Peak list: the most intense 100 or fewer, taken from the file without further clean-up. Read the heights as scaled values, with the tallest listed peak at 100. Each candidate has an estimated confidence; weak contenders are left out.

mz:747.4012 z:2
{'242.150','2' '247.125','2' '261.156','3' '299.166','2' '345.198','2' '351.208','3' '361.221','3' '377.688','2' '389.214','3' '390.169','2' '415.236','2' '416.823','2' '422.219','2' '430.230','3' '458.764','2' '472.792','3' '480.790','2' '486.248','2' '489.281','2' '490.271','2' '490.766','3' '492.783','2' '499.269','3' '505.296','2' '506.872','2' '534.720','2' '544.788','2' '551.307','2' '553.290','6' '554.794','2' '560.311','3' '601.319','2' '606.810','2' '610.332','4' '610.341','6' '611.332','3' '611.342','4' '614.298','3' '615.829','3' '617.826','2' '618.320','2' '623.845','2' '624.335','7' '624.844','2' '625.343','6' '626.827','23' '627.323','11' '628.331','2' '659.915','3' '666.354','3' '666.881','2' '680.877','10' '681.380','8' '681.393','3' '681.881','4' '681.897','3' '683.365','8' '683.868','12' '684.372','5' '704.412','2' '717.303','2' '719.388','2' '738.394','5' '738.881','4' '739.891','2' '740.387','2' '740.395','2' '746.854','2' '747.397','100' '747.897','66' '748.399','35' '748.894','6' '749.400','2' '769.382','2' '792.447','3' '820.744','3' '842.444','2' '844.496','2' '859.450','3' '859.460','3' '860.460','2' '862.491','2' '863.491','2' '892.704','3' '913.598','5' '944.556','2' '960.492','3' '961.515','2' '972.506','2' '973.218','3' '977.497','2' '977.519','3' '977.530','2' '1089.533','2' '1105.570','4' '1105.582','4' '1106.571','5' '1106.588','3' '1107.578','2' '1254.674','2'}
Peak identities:
y2: 247.125
y6: 792.447
y8: 977.519
y10: 1105.570
y10²⁺: 553.290
y11²⁺: 626.827
y12²⁺: 683.365
b3: 242.150
b4: 389.214
b10: 972.506
b12²⁺: 624.335
b13²⁺: 680.877
y8-NH3: 960.492
y10-NH3²⁺: 544.788
y11-H2O²⁺: 617.826
b6-H2O: 499.269
b7-NH3: 614.298
b12-NH3²⁺: 615.829
a4: 361.221
p-H2O²⁺: 738.394
p-NH3²⁺: 738.881
p²⁺: 747.397
y11²⁺ M+1: 627.323
b13²⁺ M+1: 681.380
b13²⁺ M+2: 681.881
y12²⁺ M+1: 683.868
y12²⁺ M+2: 684.372
p²⁺ M+1: 747.897
p²⁺ M+2: 748.399
p²⁺ M+3: 748.894
y10 M+1: 1106.571
y10 M+2: 1107.578
Proposed peptide: GALFGANANRKFLD (prob. 99%)
Precursor mass error: +6.1 ppm | Explained intensity: 68% | From protein: V-type proton ATPase subunit E 1 (Atp6v1e1, P50518) | Organism: Mus musculus | Measured neutral mass: 1492.788 Da | Residues the ladder does not order: G1-A2, G5-A6, N7-A8, N9-R10, K11-F12

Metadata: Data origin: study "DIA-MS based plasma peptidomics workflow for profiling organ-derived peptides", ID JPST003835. Biological source: Mus musculus. Conditions of this sample: material: cerebellum; extract: endogenous peptide extract. Digestion protocol: none (no protease). Spectra from timsTOF HT.